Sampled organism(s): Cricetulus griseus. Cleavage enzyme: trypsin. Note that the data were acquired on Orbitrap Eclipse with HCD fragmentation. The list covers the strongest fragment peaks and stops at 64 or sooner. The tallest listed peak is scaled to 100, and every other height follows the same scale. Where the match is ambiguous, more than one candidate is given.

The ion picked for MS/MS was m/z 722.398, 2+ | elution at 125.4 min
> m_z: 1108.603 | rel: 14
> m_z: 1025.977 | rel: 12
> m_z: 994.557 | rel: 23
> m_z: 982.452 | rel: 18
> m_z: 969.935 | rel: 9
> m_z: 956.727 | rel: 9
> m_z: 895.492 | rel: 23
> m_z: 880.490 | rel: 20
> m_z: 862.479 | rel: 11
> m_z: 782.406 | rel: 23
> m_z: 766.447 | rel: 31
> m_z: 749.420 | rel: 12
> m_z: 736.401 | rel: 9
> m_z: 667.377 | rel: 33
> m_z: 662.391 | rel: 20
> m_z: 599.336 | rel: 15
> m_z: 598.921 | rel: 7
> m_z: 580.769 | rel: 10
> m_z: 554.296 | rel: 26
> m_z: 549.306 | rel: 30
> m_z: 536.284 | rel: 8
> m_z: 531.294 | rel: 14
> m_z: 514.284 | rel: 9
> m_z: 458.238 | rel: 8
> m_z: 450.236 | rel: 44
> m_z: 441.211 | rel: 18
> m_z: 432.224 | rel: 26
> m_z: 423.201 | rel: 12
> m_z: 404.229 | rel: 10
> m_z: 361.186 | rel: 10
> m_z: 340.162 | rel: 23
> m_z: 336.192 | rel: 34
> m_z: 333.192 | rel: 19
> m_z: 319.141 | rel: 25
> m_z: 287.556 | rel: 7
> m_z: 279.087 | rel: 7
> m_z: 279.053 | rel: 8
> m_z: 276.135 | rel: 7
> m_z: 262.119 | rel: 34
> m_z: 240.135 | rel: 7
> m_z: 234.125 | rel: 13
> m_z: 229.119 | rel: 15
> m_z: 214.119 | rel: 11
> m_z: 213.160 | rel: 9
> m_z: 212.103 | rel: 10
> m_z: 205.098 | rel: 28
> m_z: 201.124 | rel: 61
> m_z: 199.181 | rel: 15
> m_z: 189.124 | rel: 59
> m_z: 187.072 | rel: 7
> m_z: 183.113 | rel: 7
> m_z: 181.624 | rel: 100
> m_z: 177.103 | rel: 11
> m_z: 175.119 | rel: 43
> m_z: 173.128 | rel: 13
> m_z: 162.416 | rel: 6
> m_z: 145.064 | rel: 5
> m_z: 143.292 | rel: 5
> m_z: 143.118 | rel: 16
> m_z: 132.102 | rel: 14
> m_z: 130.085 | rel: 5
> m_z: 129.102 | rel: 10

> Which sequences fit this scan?
DIPNGATLLVGGFGL, probability 0.99

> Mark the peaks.
y1 132.10
y2 189.12
a2 201.12
int. VGG 214.12
b2 229.12
int. GGF 262.12
int. GGFG 319.14
y3 336.19
int. PNGA 340.16
int. VGGF 361.19
int. PNGAT 441.21
y5 450.24
y6 549.31
int. PNGATL 554.30
y7 662.39
b8 782.41
b9 895.49
b10 994.56
b12 1108.60

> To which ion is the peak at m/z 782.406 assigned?
The ion observed at m/z 782.406 is b8. It represents the first 8 residues (DIPNGATL), charge 1+.

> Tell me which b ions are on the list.
b2, b8, b9, b10 and b12.